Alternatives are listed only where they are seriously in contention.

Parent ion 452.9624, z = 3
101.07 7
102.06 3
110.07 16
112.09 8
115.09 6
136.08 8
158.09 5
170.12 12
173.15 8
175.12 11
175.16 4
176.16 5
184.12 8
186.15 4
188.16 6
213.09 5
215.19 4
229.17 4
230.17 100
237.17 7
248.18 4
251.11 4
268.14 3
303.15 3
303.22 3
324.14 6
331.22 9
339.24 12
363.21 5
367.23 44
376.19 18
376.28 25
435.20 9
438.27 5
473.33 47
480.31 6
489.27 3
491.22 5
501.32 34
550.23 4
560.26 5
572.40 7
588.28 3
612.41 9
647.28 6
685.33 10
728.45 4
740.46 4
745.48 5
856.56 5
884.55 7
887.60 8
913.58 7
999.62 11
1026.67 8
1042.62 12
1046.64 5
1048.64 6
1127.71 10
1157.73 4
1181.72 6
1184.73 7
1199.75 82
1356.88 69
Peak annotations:
imm. Q: 101.07
imm. R-NH3: 112.09
tag ion: 230.17
y2^2: 237.17
a1: 303.22
b1: 331.22
y1: 376.28
y2: 473.33
b3: 501.32
y3-NH3: 612.41
b5: 728.45
y4-NH3: 740.46
y5: 856.56
b6: 884.55
y6: 913.58
y7: 1026.67
parent: 1356.88
Candidate: (+229.16)-TLGVQRPK(+229.16) - very strong, 99%
Modifications: a TMT 6/10/11-plex tag on the N-terminus and a TMT 6/10/11-plex tag on K8
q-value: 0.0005
Protein: Myb-binding protein 1A (MYBBP1A, Q9BQG0)
Protein positions: 1141-1148
Observed mass: 1355.865 Da
Stretches of unproven order: V4-Q5

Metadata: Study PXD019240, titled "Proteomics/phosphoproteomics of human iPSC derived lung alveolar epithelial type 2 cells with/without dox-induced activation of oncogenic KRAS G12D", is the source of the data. The sample comes from Homo sapiens. Recorded for this sample: strain: iPSC line with NKX2-1 GFP and SFTPC tdTomato reporters; material: iPSC-derived alveolar epithelial type 2 cells; genotype: doxycycline-inducible KRAS G12D in AAVS1; extract: whole proteome; tmt mix: doxycycline vs vehicle. Protease used: trypsin. Mass spectrometer used: Q Exactive HF-X. These are deconvoluted peaks, so an ion of higher charge, the precursor included, can appear at its 1+ m/z.